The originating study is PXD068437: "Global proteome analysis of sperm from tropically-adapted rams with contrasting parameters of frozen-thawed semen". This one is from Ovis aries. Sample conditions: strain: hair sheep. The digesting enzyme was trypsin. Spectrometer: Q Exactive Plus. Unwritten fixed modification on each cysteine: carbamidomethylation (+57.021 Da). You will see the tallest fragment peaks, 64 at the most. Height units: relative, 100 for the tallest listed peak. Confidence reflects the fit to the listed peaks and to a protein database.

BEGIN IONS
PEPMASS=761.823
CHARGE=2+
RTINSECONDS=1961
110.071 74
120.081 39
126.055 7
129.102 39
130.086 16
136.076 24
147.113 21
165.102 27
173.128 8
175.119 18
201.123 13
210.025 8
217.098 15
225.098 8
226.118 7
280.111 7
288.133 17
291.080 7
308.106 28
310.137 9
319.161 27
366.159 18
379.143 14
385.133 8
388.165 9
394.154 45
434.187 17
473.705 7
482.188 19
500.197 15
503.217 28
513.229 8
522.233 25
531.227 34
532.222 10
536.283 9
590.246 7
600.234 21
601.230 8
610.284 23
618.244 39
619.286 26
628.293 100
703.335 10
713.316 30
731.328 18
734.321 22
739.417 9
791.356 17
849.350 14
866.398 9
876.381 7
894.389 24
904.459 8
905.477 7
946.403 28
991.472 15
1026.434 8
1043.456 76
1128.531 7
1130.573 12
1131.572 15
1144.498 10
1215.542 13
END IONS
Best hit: FCATPPDDGNLCR
Estimated confidence: confident, 99%
Next best: n/a
Chemical formula: C62H95N19O22S2 | Share of listed intensity explained: 29% | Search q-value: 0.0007 | Observed mass: 1521.631 Da | Peptide ends: one end was not made by the enzyme | Order not shown by the fragments: F1-C2, D8-C12
Fragment annotation: 175.12 (y1 +R), 734.32 (y6), 849.35 (y7 +D), 946.40 (y8 +P), 473.71 (y8++), 1043.46 (y9 +P), 522.23 (y9++), 1144.50 (y10 +T), 1215.54 (y11 +A), 308.11 (b2 +FC), 379.14 (b3 +A), 1026.43 (y9-NH3), 513.23 (y9-H2O++), 280.11 (a2), 310.14 (int PPD), 385.13 (int PDDG), 388.17 (int NLC), 482.19 (int PPDDG), 120.08 (imm. F)